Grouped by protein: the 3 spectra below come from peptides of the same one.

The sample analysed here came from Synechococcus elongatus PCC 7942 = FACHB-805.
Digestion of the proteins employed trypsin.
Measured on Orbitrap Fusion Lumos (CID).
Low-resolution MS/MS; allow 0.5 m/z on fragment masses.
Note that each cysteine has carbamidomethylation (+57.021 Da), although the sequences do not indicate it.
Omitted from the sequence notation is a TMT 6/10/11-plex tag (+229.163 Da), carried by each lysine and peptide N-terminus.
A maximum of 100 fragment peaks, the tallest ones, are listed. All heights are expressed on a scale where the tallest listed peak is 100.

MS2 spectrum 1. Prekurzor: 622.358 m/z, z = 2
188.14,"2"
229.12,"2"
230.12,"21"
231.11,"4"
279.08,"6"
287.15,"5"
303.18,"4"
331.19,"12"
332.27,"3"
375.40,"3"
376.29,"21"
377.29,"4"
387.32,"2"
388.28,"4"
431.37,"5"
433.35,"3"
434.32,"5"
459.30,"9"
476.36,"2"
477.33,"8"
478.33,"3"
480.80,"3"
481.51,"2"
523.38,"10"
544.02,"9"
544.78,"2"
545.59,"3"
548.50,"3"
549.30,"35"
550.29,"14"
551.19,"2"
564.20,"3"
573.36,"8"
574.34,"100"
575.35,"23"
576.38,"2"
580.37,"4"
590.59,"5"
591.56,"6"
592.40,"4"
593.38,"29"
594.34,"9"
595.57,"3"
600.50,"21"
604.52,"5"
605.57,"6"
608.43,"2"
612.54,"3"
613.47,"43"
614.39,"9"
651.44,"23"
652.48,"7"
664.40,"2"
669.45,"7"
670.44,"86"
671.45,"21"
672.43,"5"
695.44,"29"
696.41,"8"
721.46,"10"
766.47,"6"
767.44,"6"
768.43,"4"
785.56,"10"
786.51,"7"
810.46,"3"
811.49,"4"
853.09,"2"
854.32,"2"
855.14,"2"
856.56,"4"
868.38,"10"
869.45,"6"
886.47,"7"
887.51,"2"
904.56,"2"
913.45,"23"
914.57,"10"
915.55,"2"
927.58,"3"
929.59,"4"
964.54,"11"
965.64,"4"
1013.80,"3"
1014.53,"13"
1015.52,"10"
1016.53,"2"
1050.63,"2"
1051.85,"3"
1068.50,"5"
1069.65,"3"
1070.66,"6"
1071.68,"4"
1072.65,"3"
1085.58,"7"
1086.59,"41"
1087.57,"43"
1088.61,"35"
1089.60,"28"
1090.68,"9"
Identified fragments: 376.29 y(1) | 523.38 y(2) | 670.44 y(3) | 785.56 y(4) | 856.56 y(5) | 913.45 y(6) | 331.19 b(1) | 388.28 b(2) | 459.30 b(3) | 574.34 b(4) | 721.46 b(5) | 868.38 b(6) | 767.44 y(4)-H2O | 303.18 a(1) | 431.37 a(3) | 613.47 prec-H2O^2 | 377.29 y(1) isotope | 575.35 b(4) isotope | 671.45 y(3) isotope | 869.45 b(6) isotope | 914.57 y(6) isotope
First choice: TGADFFK
Est. probability: 99%

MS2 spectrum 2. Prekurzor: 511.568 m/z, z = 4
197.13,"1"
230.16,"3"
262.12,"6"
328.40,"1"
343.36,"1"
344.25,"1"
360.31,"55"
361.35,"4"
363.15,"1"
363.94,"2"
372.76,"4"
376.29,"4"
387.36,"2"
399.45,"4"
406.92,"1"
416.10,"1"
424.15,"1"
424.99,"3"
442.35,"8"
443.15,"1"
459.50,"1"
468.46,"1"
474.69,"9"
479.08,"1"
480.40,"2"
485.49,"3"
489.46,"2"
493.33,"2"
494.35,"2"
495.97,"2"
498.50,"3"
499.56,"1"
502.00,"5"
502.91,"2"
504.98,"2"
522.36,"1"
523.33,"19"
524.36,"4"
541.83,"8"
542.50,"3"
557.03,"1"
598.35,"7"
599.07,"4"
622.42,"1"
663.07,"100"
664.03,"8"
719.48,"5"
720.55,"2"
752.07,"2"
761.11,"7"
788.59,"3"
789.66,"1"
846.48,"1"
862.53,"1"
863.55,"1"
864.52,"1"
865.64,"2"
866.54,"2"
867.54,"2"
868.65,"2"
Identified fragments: 376.29 y(1) | 523.33 y(2) | 719.48 y(4) | 360.31 y(4)^2 | 424.99 y(5)^2 | 485.49 b(5)^2 | 541.83 b(6)^2 | 598.35 b(7)^2 | 663.07 b(8)^2 | 761.11 b(10)^2 | 524.36 y(2) isotope | 720.55 y(4) isotope
First choice: KADPVLLEPVM[Oxidation]K
Est. probability: 99%

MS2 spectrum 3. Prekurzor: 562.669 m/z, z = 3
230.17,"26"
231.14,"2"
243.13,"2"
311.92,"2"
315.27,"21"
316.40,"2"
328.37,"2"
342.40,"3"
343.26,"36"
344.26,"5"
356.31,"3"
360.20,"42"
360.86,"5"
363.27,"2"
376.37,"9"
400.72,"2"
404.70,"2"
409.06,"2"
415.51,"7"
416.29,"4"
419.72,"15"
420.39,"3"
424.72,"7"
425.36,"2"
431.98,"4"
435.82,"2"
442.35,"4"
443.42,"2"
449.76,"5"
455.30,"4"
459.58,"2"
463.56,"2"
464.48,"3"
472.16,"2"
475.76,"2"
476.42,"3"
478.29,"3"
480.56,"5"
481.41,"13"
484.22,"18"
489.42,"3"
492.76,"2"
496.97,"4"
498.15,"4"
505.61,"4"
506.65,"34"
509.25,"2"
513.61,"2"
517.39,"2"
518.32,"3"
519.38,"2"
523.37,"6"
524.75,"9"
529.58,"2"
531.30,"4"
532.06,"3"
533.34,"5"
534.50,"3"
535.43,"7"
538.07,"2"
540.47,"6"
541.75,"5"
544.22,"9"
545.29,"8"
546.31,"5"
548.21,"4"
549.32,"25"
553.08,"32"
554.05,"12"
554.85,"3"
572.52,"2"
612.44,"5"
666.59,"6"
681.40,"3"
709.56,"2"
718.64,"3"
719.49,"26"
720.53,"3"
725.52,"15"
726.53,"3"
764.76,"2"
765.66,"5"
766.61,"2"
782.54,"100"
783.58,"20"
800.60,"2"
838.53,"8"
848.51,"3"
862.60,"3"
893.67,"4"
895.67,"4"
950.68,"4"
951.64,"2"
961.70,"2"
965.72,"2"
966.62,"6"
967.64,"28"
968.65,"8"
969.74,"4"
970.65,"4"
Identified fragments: 376.37 y(1) | 523.37 y(2) | 719.49 y(4) | 360.20 y(4)^2 | 848.51 y(5) | 961.70 y(6) | 481.41 y(6)^2 | 612.44 b(4) | 725.52 b(5) | 838.53 b(6) | 419.72 b(6)^2 | 967.64 b(7) | 484.22 b(7)^2 | 720.53 y(4) isotope | 726.53 b(5) isotope | 968.65 b(7) isotope
First choice: ADPVLLEPVM[Oxidation]K
Est. probability: 99%

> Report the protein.
Elongation factor G (fusA, Q31PV4).

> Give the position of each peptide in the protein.
TGADFFK (140-146), KADPVLLEPVMK (595-606), ADPVLLEPVMK (596-606).

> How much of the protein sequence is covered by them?
Residue count: 19 covered of 694 total (3%).